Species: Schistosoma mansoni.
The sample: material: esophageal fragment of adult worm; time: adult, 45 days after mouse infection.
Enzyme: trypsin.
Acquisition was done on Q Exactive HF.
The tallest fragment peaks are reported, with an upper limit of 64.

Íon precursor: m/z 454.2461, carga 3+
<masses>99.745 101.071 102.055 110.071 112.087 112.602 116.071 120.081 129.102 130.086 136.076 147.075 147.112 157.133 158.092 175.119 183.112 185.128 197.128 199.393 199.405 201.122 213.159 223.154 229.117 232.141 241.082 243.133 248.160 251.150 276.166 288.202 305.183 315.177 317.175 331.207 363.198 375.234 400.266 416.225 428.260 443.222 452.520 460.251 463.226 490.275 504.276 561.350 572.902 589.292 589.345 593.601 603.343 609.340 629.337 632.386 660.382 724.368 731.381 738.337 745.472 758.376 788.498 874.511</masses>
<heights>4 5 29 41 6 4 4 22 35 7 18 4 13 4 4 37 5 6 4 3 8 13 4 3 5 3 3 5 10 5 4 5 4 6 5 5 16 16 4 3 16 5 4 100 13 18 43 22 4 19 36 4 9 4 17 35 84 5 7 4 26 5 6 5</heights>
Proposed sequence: RSALSNEVESLR
Match probability: 90%
PTMs: none
Share of listed intensity explained: 23%
Backbone bonds with an ion: 8 of 11
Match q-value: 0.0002
Protein: Paramyosin (A0A3Q0KEE5)
Residues: 598-609
Measured neutral mass: 1359.716 Da
Order not fixed by the main ion series: R1-A3, S5-N6
Annotation: y1 (175.119) | y2 (288.202) | y3 (375.234) | y4 (504.276) | y5 (603.343) | b3 (315.177) | b3 2+ (158.092) | b4 (428.260) | b6 (629.337) | b7 (758.376) | a4 (400.266) | E immonium (102.055) | R-NH3 immonium (112.087)